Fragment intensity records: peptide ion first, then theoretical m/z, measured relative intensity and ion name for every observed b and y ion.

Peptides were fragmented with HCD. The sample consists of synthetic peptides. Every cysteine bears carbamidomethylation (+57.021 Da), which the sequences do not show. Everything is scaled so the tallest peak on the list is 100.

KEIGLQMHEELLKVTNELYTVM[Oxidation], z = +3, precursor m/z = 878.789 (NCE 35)
m/z:166.053 | relInt:100 | annotation:y1
m/z:258.145 | relInt:4 | annotation:b2
m/z:265.122 | relInt:37 | annotation:y2
m/z:366.169 | relInt:8 | annotation:y3
m/z:371.229 | relInt:4 | annotation:b3
m/z:428.250 | relInt:1 | annotation:b4
m/z:469.250 | relInt:2 | annotation:b8^2
m/z:529.233 | relInt:3 | annotation:y4
m/z:533.771 | relInt:4 | annotation:b9^2
m/z:541.334 | relInt:2 | annotation:b5
m/z:598.292 | relInt:8 | annotation:b10^2
m/z:654.834 | relInt:10 | annotation:b11^2
m/z:669.393 | relInt:4 | annotation:b6
m/z:711.376 | relInt:9 | annotation:b12^2
m/z:775.424 | relInt:4 | annotation:b13^2
m/z:800.433 | relInt:5 | annotation:b7
m/z:824.958 | relInt:4 | annotation:b14^2
m/z:875.482 | relInt:2 | annotation:b15^2
m/z:932.503 | relInt:3 | annotation:b16^2
m/z:937.492 | relInt:5 | annotation:b8
m/z:997.025 | relInt:6 | annotation:b17^2
m/z:1053.567 | relInt:4 | annotation:b18^2
m/z:1066.535 | relInt:3 | annotation:b9
m/z:1195.578 | relInt:3 | annotation:b10
m/z:1308.662 | relInt:4 | annotation:b11
m/z:1421.746 | relInt:5 | annotation:b12

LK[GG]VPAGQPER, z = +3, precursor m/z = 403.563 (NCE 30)
m/z:175.119 | relInt:34 | annotation:y1
m/z:201.111 | relInt:17 | annotation:y3^2
m/z:276.679 | relInt:4 | annotation:b4^2
m/z:304.162 | relInt:11 | annotation:y2
m/z:312.197 | relInt:3 | annotation:b5^2
m/z:340.708 | relInt:1 | annotation:b6^2
m/z:356.229 | relInt:8 | annotation:b2
m/z:377.696 | relInt:4 | annotation:y7^2
m/z:401.214 | relInt:100 | annotation:y3
m/z:455.298 | relInt:24 | annotation:b3
m/z:529.273 | relInt:5 | annotation:y4
m/z:548.299 | relInt:1 | annotation:y9^2
m/z:552.350 | relInt:2 | annotation:b4
m/z:586.294 | relInt:14 | annotation:y5
m/z:623.388 | relInt:14 | annotation:b5
m/z:657.331 | relInt:7 | annotation:y6
m/z:680.409 | relInt:9 | annotation:b6
m/z:754.384 | relInt:5 | annotation:y7

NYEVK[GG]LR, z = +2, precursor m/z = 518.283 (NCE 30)
m/z:175.119 | relInt:9 | annotation:y1
m/z:278.114 | relInt:26 | annotation:b2
m/z:288.203 | relInt:12 | annotation:y2
m/z:315.208 | relInt:2 | annotation:y4^2
m/z:407.156 | relInt:17 | annotation:b3
m/z:461.261 | relInt:13 | annotation:y6^2
m/z:506.225 | relInt:1 | annotation:b4
m/z:530.341 | relInt:28 | annotation:y3
m/z:629.409 | relInt:48 | annotation:y4
m/z:758.452 | relInt:100 | annotation:y5
m/z:921.515 | relInt:7 | annotation:y6

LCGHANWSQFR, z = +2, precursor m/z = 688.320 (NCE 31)
m/z:175.119 | relInt:15 | annotation:y1
m/z:274.122 | relInt:11 | annotation:b2
m/z:322.187 | relInt:8 | annotation:y2
m/z:331.143 | relInt:3 | annotation:b3
m/z:450.246 | relInt:7 | annotation:y3
m/z:468.202 | relInt:18 | annotation:b4
m/z:523.252 | relInt:47 | annotation:y8^2
m/z:537.278 | relInt:29 | annotation:y4
m/z:539.240 | relInt:14 | annotation:b5
m/z:551.763 | relInt:32 | annotation:y9^2
m/z:631.778 | relInt:67 | annotation:y10^2
m/z:653.282 | relInt:10 | annotation:b6
m/z:723.357 | relInt:29 | annotation:y5
m/z:837.400 | relInt:69 | annotation:y6
m/z:839.362 | relInt:5 | annotation:b7
m/z:908.437 | relInt:100 | annotation:y7
m/z:926.394 | relInt:3 | annotation:b8
m/z:1045.496 | relInt:14 | annotation:y8
m/z:1054.452 | relInt:3 | annotation:b9
m/z:1102.518 | relInt:62 | annotation:y9
m/z:1262.548 | relInt:5 | annotation:y10

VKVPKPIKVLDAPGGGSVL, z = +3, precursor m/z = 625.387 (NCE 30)
m/z:132.102 | relInt:83 | annotation:y1
m/z:228.171 | relInt:54 | annotation:b2
m/z:231.170 | relInt:26 | annotation:y2
m/z:325.223 | relInt:4 | annotation:b6^2
m/z:327.239 | relInt:47 | annotation:b3
m/z:551.889 | relInt:3 | annotation:b10^2
m/z:552.387 | relInt:6 | annotation:b5
m/z:586.320 | relInt:6 | annotation:y7
m/z:609.403 | relInt:4 | annotation:b11^2
m/z:644.921 | relInt:11 | annotation:b12^2
m/z:693.448 | relInt:3 | annotation:b13^2
m/z:721.958 | relInt:7 | annotation:b14^2
m/z:750.469 | relInt:8 | annotation:b15^2
m/z:762.524 | relInt:4 | annotation:b7
m/z:774.461 | relInt:3 | annotation:y16^2
m/z:778.980 | relInt:29 | annotation:b16^2
m/z:822.496 | relInt:100 | annotation:b17^2
m/z:823.996 | relInt:13 | annotation:y17^2
m/z:872.030 | relInt:31 | annotation:b18^2
m/z:989.687 | relInt:2 | annotation:b9
m/z:1102.771 | relInt:3 | annotation:b10
m/z:1217.798 | relInt:4 | annotation:b11
m/z:1288.835 | relInt:10 | annotation:b12